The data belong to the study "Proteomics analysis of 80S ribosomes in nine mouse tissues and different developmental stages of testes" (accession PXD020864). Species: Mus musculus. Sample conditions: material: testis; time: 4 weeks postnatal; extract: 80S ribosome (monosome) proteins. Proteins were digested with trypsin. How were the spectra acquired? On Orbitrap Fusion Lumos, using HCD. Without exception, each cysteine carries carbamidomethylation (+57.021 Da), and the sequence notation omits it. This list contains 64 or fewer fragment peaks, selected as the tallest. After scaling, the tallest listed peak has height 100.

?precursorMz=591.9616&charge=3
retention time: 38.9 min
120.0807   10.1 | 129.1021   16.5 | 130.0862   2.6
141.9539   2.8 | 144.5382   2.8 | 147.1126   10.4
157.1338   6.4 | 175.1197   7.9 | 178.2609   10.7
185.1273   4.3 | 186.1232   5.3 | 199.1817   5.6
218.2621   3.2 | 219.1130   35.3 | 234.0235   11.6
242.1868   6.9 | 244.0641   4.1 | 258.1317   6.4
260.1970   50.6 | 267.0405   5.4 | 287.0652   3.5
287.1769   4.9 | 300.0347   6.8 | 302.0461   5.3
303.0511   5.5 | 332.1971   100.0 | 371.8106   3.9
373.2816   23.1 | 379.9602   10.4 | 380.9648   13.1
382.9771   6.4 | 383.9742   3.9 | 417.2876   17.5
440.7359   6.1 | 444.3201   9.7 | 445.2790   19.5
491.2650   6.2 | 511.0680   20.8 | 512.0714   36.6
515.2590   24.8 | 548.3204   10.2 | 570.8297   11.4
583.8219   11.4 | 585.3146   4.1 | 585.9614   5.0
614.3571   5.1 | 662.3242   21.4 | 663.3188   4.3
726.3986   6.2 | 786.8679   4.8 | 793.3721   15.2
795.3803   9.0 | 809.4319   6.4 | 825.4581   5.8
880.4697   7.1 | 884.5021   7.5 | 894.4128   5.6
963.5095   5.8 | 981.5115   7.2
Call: ALQRPENATMFPQDR, confident
Mass error: +0.1 ppm
Matched intensity: 25%
Backbone bonds with an ion: 7 of 14
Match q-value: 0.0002
Species: Mus musculus
Observed mass: 1772.863 Da
Marked peaks: {"175.1197": "y1", "515.2590": "y4", "258.1317": "y4++", "662.3242": "y5", "793.3721": "y6", "894.4128": "y7", "795.3803": "y13++", "185.1273": "b2", "809.4319": "b7", "880.4697": "b8", "440.7359": "b8++", "981.5115": "b9", "491.2650": "b9++", "786.8679": "y13-NH3++", "548.3204": "b5-H2O", "963.5095": "b9-H2O", "157.1338": "a2", "585.9614": "parent-H2O+++", "120.0807": "imm(F)"}